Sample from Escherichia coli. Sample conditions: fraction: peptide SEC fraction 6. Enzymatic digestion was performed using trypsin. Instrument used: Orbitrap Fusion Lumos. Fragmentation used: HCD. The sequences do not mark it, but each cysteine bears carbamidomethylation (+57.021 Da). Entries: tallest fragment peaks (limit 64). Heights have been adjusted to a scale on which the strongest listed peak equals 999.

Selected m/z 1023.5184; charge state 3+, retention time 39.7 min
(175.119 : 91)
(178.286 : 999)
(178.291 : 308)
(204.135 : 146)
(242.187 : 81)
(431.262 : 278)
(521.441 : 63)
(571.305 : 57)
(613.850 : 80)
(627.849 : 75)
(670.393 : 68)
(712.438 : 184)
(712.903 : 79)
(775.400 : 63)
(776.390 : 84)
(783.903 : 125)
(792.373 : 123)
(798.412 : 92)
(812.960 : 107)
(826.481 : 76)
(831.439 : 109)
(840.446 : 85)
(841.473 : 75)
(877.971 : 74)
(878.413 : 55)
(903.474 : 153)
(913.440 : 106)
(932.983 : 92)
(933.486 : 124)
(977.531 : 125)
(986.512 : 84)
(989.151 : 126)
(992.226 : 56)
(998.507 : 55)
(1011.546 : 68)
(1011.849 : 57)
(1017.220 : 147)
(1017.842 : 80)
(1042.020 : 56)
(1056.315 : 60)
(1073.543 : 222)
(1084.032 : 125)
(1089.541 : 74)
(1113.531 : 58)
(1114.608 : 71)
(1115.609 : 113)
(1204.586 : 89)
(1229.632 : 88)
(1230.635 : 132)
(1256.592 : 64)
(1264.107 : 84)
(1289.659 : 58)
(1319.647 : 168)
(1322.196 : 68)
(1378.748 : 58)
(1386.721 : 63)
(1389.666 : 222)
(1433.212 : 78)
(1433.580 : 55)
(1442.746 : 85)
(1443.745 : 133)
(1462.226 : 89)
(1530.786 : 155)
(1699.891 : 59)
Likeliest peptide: MGQQTLLLTHNIDTLGQMSCNPAIGGIGK (probable)
Mods: only the fixed ones
Calculated mass: 3067.5253 Da
Explained intensity: 32%
Bonds covered: 9 of 28
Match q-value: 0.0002
From protein: tRNA uridine 5-carboxymethylaminomethyl modification enzyme MnmG (mnmG, Q8XAY0)
Protein positions: 28-56
Species: Escherichia coli
Order taken from the database: M1-T14, G16-Q17, P22-I24, G25-I27, G28-K29
Ion assignments: 204.135 = y2+, 431.262 = y5+, 712.438 = y8+, 783.903 = b14++, 826.481 = y9+, 831.439 = b15-H2O++, 840.446 = b15++, 932.983 = b17++, 933.486 = b17++ isotope, 986.512 = y10+, 998.507 = b18++, 1017.842 = precursor-NH3+++, 1042.020 = b19++, 1073.543 = y11+, 1113.531 = b20-NH3++, 1204.586 = y12+, 1319.647 = b24++, 1389.666 = y14+, 1433.212 = b27++